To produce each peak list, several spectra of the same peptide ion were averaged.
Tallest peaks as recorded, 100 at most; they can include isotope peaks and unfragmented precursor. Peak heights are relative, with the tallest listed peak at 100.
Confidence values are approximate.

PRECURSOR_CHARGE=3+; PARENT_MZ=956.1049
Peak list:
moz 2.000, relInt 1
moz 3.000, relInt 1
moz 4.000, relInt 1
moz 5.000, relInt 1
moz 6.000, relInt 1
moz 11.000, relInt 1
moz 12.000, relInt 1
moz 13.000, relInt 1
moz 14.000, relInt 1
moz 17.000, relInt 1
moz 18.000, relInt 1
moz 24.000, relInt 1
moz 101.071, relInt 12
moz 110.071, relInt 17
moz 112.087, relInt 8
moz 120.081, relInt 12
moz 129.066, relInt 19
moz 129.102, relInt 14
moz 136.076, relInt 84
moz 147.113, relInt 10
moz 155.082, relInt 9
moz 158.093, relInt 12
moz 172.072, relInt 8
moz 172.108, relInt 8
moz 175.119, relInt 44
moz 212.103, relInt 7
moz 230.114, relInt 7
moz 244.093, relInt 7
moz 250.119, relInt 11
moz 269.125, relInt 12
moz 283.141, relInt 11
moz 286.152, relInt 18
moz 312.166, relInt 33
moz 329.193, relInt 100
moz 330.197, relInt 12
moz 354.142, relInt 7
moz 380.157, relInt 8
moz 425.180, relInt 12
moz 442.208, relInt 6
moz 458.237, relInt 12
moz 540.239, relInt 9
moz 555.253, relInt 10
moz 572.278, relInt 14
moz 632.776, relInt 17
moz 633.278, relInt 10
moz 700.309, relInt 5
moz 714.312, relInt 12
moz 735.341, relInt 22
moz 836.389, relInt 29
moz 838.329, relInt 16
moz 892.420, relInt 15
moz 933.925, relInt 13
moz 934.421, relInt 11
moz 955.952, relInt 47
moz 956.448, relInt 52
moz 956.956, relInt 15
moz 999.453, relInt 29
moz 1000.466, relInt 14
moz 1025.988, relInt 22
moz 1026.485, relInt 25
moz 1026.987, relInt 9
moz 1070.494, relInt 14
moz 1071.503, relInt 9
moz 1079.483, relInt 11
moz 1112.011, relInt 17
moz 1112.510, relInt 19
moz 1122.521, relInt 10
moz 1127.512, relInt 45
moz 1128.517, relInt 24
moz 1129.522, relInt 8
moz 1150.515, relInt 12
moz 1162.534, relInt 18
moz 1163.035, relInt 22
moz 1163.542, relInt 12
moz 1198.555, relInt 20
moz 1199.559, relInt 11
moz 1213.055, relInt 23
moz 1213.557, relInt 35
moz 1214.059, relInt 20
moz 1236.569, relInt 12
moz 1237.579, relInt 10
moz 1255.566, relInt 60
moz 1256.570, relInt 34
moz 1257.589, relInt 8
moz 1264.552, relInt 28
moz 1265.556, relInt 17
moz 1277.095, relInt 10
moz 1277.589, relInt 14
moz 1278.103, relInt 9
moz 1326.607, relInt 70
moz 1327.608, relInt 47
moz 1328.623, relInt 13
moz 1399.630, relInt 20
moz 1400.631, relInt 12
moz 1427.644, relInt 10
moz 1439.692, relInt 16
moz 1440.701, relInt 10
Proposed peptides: {"AGNAQTTGDLAGANYIAGAGAYTYNEPGR with a sodium ion in place of a proton (+21.982 Da) (unlocalised)": "99%"}
From protein: Ferrienterobactin receptor (fepA, P05825)
Protein's organism: Escherichia coli
Annotation:
329.193,y3
136.076,imm Y
1326.607,y13
1255.566,y12
1327.608,y13 M+1
1127.512,y10
175.119,y1
1213.557,y24 2+ M+1
1256.570,y12 M+1
312.166,y3-NH3
999.453,y8
836.389,y7
1264.552,b14
1128.517,y10 M+1
1213.055,y24 2+
735.341,y6
1163.035,y23 2+ M+1
1214.059,y24 2+ M+2
1198.555,y11
1112.510,y22 2+ M+1
129.066,b2
1162.534,y23 2+
1112.011,y22 2+
1265.556,b14 M+1
838.329,b9
1439.692,y14
1277.589,y25 2+ M+1
1070.494,y9
572.278,y5
1000.466,y8 M+1
1328.623,y13 M+2
158.093,y1-NH3
101.071,a2
458.237,y4
1163.542,y23 2+ M+2
1150.515,b13
1236.569,a14
425.180,b5-NH3
330.197,y3 M+1
1079.483,b12
1199.559,y11 M+1
1237.579,a14 M+1
555.253,y5-NH3
1440.701,y14 M+1
1122.521,a13
1277.095,y25 2+
1278.103,y25 2+ M+2
155.082,PG internal
1071.503,y9 M+1
1257.589,y12 M+2
172.072,GN internal
1129.522,y10 M+2
112.087,imm R-NH3
244.093,NE internal
230.114,QT internal
212.103,QT-H2O internal
442.208,b5

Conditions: Taxon: Escherichia coli. These are HCD spectra.